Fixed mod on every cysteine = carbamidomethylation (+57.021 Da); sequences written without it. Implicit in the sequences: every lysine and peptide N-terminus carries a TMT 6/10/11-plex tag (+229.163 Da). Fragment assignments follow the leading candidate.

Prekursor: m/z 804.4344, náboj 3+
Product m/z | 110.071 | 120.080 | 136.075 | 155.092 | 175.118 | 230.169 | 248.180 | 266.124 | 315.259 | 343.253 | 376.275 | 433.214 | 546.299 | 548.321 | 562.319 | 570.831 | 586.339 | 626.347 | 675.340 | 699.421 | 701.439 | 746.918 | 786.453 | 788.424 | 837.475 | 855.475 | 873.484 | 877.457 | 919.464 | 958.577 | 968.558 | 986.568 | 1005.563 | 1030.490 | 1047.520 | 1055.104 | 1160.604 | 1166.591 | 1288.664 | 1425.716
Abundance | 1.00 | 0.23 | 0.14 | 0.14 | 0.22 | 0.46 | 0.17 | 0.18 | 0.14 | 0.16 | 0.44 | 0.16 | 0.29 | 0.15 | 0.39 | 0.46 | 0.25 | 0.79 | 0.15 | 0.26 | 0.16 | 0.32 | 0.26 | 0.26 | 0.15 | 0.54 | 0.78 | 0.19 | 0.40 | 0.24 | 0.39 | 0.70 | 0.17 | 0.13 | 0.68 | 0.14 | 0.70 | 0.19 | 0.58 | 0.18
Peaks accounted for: {"175.118": "y1", "433.214": "y4", "546.299": "y5", "675.340": "y6", "788.424": "y7", "919.464": "y8", "1047.520": "y9", "1160.604": "y10", "1288.664": "y11", "1425.716": "y12", "343.253": "b1", "586.339": "b3", "699.421": "b4", "786.453": "b5", "873.484": "b6", "986.568": "b7", "562.319": "b8++", "626.347": "b9++", "746.918": "b11++", "1030.490": "y9-NH3", "855.475": "b6-H2O", "968.558": "b7-H2O", "315.259": "a1", "958.577": "a7", "266.124": "internal-HQ", "110.071": "immonium H", "230.169": "whole tag"}
Top candidate: IENISSLHQLQMLELGSNR, probability 0.99
Mods: only the fixed ones
Calculated monoisotopic mass: 2410.2841 Da
Mass error: -1.1 ppm
Backbone bonds with an ion: 15 of 18
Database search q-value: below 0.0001
Protein match: Protein phosphatase 1 regulatory subunit 7 (PPP1R7, A0ABI7XGP7)
Protein positions: 173-191
Organism: Felis catus
Measured neutral mass: 2410.281 Da
Order not fixed by the main ion series: E2-N3, G16-N18

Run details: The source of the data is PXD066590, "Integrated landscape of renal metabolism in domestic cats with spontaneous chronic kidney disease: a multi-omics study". The sample was sourced from Felis catus. The study profiles metabolic reprogramming in the kidneys of domestic cats with spontaneous chronic kidney disease, comparing healthy controls, early-stage (IRIS 1/2) and late-stage (IRIS 3/4) CKD. Renal cortex and medulla proteomes were measured with TMT 6-plex multiplexing, with pooled reference channels in every set, alongside serum metabolomics and tissue RNA-seq. Enzymatic digestion was performed using trypsin. Acquisition was done on Orbitrap Fusion Lumos.